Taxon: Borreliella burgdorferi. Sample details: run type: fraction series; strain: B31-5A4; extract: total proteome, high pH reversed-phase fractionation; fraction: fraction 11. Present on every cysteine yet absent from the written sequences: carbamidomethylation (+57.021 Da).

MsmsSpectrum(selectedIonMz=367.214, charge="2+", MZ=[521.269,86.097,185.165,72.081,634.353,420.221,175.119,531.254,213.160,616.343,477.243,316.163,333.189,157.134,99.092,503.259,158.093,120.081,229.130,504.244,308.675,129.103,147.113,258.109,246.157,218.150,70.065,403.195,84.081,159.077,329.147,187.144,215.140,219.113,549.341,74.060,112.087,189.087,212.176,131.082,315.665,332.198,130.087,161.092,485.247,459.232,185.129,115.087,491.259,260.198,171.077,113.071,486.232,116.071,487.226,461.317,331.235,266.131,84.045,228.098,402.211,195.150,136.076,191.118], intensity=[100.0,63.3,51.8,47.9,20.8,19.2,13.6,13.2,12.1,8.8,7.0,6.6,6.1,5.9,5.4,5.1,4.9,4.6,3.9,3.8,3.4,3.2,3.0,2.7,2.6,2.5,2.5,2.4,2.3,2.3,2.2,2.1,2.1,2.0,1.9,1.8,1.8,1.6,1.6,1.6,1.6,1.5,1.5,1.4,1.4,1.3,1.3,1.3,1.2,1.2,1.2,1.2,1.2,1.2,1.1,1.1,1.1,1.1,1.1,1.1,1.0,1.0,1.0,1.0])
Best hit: VLGM(ox)LGK
Confidence: 80%
Fragment ions:
147.113: y(1) +K
521.269: y(5)
634.353: y(6) +L
213.160: b(2) +VL
129.103: y(1)-18
130.087: y(1)-17
504.244: y(5)-17
195.150: b(2)-18
185.165: a(2)
72.081: V immonium
84.081: K-17 immonium
86.097: L/I immonium